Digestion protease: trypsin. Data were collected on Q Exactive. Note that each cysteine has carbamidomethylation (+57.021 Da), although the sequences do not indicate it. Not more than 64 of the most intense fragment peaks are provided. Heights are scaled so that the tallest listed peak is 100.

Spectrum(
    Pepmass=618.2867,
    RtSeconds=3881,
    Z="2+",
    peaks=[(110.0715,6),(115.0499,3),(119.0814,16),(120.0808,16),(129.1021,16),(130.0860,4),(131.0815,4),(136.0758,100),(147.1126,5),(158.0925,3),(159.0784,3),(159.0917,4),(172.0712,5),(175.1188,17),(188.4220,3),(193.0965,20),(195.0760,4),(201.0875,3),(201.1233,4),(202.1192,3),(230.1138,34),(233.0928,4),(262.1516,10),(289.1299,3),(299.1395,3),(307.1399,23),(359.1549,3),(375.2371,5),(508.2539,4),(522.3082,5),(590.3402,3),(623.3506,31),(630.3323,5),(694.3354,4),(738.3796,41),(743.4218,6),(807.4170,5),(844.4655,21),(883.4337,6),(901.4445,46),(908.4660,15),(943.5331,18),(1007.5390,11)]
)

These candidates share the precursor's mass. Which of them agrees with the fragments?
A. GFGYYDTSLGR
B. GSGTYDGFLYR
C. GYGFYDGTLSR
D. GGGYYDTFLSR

Option D, GGGYYDTFLSR. Matched fragment ions of the b and y series: 1 for A, 1 for B, 4 for C and 9 for D.

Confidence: confident, 99%
Ions assigned: 115.0499 (b2), 120.0808 (Imm-F), 136.0758 (Imm-Y), 158.0925 (y1-NH3), 172.0712 (b3), 175.1188 (y1), 201.1233 (LS internal), 262.1516 (y2), 375.2371 (y3), 522.3082 (y4), 623.3506 (y5), 738.3796 (y6), 883.4337 (y7-H2O), 901.4445 (y7)